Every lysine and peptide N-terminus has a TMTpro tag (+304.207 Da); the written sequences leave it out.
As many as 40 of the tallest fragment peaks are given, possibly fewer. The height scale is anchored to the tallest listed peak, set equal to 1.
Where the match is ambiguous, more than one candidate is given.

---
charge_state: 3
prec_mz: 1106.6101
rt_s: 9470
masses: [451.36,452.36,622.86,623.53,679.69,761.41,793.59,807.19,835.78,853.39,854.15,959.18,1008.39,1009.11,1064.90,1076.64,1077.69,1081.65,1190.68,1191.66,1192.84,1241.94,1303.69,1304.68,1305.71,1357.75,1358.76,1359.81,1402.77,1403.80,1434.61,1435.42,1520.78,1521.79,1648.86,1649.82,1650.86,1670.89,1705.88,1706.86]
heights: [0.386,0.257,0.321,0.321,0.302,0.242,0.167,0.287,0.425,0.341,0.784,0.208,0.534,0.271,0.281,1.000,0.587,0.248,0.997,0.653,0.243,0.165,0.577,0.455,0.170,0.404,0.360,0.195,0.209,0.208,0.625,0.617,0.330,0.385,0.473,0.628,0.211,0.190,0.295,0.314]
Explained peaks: y1 = 451.36 | y4 = 793.59 | y6 = 1076.64 | y7 = 1190.68 | y8 = 1303.69 | y9 = 1402.77 | y11²⁺ = 807.19 | y12²⁺ = 835.78 | b6 = 1081.65 | b8 = 1357.75 | b9 = 1520.78 | b10 = 1648.86 | b11 = 1705.88 | b11²⁺ = 853.39 | b14²⁺ = 1008.39 | b15²⁺ = 1064.90 | b21²⁺ = 1434.61 | y6 M+1 = 1077.69 | y7 M+1 = 1191.66 | y8 M+1 = 1304.68 | b8 M+1 = 1358.76 | y9 M+1 = 1403.80 | b9 M+1 = 1521.79 | b11 M+1 = 1706.86
Proposed sequence: FPQYLQYLYQGPIVLNPWDQVK
Certainty: very strong
Mods: only the fixed ones
Chemical formula: C148[13C]14H239N31[15N]4O39
Explained intensity: 67%
From protein: Alpha-S2-casein (CSN1S2, P02663)
Location: 107-128
Taxon: Bos taurus
Measured neutral mass: 3316.808 Da
Stretches of unproven order: F1-Q6, Y7-L8, P12-I13, P17-W18, D19-V21

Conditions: Species of origin: Homo sapiens. Conditions of this sample: strain: HEK293T; material: cultured cells; extract: AHA-labelled newly synthesized proteins, streptavidin enrichment. Proteolytic enzyme: trypsin. Instrument used: Orbitrap Fusion Lumos. Fragmentation used: CID. Low-resolution MS/MS; allow 0.5 m/z on fragment masses.